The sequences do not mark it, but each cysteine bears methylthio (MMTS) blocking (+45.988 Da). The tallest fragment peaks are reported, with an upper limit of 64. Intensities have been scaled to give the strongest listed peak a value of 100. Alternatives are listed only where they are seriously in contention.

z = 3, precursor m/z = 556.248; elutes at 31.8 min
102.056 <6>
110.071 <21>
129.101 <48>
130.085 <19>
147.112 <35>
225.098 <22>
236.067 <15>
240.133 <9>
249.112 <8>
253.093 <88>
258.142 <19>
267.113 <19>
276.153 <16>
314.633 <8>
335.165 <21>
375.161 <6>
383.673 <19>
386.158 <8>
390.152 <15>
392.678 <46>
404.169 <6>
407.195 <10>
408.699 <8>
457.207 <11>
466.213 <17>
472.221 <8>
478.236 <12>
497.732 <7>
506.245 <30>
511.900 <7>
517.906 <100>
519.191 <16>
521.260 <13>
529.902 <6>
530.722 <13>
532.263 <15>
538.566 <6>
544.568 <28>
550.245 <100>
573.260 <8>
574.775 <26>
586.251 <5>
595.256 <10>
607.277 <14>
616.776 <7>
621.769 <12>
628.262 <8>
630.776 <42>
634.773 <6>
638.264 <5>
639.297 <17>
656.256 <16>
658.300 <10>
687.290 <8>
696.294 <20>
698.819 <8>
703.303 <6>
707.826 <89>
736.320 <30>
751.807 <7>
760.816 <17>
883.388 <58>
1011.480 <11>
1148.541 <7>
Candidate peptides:
1. DHHEHKFEEAMEK - secure, 99%
Elemental formula: C71H103N21O24S | Intensity explained: 84% | Measured neutral mass: 1665.722 Da | Order not shown by the fragments: none
Annotated peaks:
102.056: immonium E
110.071: immonium H
129.101: y_1-H2O
130.085: y_1-NH3
147.112: y_1
225.098: a_2
253.093: b_2
258.142: y_2-H2O
276.153: y_2
383.673: b_6-H2O^2+
386.158: int. HHE-H2O
390.152: b_3
392.678: b_6^2+
404.169: int. HHE
407.195: y_3
457.207: b_7-H2O^2+
466.213: b_7^2+
472.221: y_11^3+
478.236: y_4
497.732: y_8-NH3^2+
506.245: y_8^2+
517.906: y_12^3+
519.191: b_4
532.263: int. HEHK
550.245: parent-H2O^3+
574.775: y_9^2+
586.251: b_9-H2O^2+
595.256: b_9^2+
607.277: y_5
621.769: b_10-H2O^2+
628.262: a_5
630.776: b_10^2+
639.297: y_10^2+
656.256: b_5
687.290: b_11-H2O^2+
696.294: b_11^2+
698.819: y_11-H2O^2+
707.826: y_11^2+
736.320: y_6
751.807: b_12-H2O^2+
760.816: b_12^2+
883.388: y_7
1011.480: y_8
1148.541: y_9

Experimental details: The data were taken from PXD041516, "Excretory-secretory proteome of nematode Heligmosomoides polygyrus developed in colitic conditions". The biological material was derived from Heligmosomoides polygyrus bakeri. Sample details: material: excretory-secretory products; time: L4 stage (6 days post infection). The protease here was trypsin. For these measurements the instrument was LTQ Orbitrap Elite.